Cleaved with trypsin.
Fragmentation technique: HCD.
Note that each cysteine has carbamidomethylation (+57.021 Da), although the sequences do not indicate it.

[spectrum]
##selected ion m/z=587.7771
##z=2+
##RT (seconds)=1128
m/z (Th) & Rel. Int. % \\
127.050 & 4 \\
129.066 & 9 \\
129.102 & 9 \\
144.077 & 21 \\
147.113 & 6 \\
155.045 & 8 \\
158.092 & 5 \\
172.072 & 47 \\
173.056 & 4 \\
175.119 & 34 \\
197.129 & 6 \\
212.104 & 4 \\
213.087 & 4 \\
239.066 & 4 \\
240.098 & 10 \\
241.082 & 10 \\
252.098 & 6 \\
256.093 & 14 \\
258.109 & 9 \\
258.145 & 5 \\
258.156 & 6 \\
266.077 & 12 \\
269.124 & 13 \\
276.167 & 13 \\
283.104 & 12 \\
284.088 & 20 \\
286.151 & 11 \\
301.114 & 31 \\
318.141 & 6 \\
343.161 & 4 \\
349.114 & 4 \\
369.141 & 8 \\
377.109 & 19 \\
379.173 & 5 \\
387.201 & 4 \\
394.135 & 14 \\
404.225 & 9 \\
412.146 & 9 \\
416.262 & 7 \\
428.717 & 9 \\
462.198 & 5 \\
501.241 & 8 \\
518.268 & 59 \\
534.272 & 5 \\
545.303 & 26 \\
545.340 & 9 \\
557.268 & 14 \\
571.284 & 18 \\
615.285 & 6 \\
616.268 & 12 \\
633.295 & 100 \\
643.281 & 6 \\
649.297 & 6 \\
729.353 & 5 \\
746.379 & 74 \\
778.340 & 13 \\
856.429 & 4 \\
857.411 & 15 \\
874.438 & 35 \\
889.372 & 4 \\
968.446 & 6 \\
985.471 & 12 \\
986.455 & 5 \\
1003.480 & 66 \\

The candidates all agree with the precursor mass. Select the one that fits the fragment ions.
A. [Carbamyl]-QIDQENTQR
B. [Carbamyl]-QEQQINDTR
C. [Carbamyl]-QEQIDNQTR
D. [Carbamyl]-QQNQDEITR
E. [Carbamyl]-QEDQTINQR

The answer is [Carbamyl]-QEQIDNQTR, option C.

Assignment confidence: 0.99
Labelled peaks:
a1	144.077
y1-NH3	158.092
b1	172.072
y1	175.119
int. EQ-H2O	240.098
int. EQ	258.109
y2-H2O	258.156
y2	276.167
b2-H2O	283.104
b2-NH3	284.088
b2	301.114
int. IDN	343.161
y3-NH3	387.201
y3	404.225
b3-NH3	412.146
y7-H2O++	428.717
y4-NH3	501.241
y4	518.268
y5-H2O	615.285
y5-NH3	616.268
y5	633.295
y6-NH3	729.353
y6	746.379
y7-H2O	856.429
y7-NH3	857.411
y7	874.438
y8-H2O	985.471
y8-NH3	986.455
y8	1003.480